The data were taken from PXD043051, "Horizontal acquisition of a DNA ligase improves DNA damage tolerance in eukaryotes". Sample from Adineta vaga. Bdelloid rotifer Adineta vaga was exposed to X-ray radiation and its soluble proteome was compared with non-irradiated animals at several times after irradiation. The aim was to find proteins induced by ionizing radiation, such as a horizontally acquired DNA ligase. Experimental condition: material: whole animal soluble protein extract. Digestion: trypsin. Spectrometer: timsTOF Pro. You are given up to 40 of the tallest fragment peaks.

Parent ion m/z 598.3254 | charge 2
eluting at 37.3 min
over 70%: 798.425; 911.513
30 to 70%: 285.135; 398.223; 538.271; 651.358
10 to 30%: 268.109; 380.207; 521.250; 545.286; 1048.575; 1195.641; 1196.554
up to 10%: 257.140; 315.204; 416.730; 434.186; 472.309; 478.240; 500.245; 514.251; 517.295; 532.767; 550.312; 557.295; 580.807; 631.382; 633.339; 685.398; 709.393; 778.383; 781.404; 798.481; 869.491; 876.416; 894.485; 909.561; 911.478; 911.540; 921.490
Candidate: FHLFLPHER
Assignment confidence: confident
Formula: C58H82N16O12
Calculated monoisotopic mass: 1194.6298 Da
Mass error: +5.4 ppm
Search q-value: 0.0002
Neutral mass: 1194.636 Da
Order not shown by the fragments: P6-R9
Assignments: a2 (257.14), b2 (285.14), b3-H2O (380.21), b3 (398.22), a4 (517.30), y4-NH3 (521.25), y4 (538.27), b4 (545.29), y5-H2O (633.34), y5 (651.36), y6-NH3 (781.40), y6 (798.43), y7-NH3 (894.49), y7 (911.51), y8 (1048.58), parent (1195.64)